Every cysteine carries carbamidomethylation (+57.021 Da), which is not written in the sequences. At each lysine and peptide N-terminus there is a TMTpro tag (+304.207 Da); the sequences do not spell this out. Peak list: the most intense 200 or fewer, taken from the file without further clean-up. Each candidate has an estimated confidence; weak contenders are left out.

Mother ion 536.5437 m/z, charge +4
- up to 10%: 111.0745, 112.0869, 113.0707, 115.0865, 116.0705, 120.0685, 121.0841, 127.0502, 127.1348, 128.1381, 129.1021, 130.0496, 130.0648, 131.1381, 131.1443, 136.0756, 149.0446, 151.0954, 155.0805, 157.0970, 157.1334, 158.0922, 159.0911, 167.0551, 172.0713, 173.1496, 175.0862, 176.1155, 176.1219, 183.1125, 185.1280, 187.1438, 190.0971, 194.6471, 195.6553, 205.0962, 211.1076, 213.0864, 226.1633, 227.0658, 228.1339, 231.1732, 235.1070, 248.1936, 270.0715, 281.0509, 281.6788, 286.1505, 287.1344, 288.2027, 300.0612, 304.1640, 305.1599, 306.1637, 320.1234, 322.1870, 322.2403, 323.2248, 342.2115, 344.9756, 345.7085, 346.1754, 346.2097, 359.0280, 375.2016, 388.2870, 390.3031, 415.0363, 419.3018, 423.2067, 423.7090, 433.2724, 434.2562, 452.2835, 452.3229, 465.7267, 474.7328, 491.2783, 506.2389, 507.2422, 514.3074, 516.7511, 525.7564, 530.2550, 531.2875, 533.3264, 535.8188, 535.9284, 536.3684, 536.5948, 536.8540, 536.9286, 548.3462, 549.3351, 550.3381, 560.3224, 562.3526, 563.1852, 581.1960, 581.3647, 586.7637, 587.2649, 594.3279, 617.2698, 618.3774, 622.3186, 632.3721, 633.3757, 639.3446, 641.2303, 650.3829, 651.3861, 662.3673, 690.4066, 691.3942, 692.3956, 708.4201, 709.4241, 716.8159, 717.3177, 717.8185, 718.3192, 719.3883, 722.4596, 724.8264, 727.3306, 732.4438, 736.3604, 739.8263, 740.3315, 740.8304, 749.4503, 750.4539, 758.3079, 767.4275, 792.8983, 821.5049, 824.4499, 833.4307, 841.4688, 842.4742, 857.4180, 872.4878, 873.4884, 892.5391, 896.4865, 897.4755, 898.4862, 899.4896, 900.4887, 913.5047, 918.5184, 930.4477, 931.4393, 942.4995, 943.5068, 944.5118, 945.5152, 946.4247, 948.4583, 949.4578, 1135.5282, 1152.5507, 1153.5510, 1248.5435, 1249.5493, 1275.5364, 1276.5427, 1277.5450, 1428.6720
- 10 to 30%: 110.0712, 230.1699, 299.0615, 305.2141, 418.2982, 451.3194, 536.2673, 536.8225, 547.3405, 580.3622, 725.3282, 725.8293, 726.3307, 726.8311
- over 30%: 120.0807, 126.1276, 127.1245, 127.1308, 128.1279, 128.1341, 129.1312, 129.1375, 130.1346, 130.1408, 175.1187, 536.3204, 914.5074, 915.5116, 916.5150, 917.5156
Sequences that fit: {"IEDGNDFGVAIQEK": 0.99}
PTMs: only the fixed ones | Molecular formula: C82[13C]14H153N19[15N]4O31 | Monoisotopic mass: 2142.1454 Da | Mass error: +0.1 ppm | Cleavages seen: 12 of 13 | Protein's organism: Homo sapiens | Order not shown by the fragments: F7-G8
Matched peaks: reporter ion = 127.1308, reporter ion = 128.1341, reporter ion = 128.1279, reporter ion = 130.1408, reporter ion = 129.1375, reporter ion = 129.1312, reporter ion = 130.1346, reporter ion = 127.1245, reporter ion = 126.1276, imm F = 120.0807, b(1) = 418.2982, y(1) = 451.3194, y(2) = 580.3622, cleaved tag = 305.2141, b(2) = 547.3405, b(6) = 948.4583, a(1) = 390.3031, b(3) = 662.3673, y(3)-NH3 = 691.3942, reporter ion = 131.1381, y(3) = 708.4201, y(3)-H2O++ = 345.7085, reporter ion = 131.1443, b(4) = 719.3883, int(GVA) = 228.1339, b(8) = 1152.5507, imm F 13C = 121.0841, b(1) 13C = 419.3018, y(2) 13C = 581.3647, int(DFG) = 320.1234, y(1) 13C = 452.3229, b(6) 13C = 949.4578, y(2)-H2O = 562.3526, b(6)-H2O = 930.4477, int(FGV) = 304.1640, b(8)-NH3 = 1135.5282, b(2) 13C = 548.3462, b(5) = 833.4307, y(2)-H2O++ = 281.6788, b(6)-NH3 = 931.4393, b(8) 13C = 1153.5510, reporter ion = 128.1381, y(3)-NH3 13C = 692.3956, y(3) 13C = 709.4241, reporter ion = 127.1348, y(5) = 892.5391, y(1)++ = 226.1633, int(FGVA) = 375.2016, y(3)-H2O++ 13C = 346.2097, y(3)-H2O = 690.4066, y(4) = 821.5049

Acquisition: organism=Homo sapiens. Cleavage enzyme: trypsin. Fragmentation: HCD; instrument: Orbitrap Exploris 480.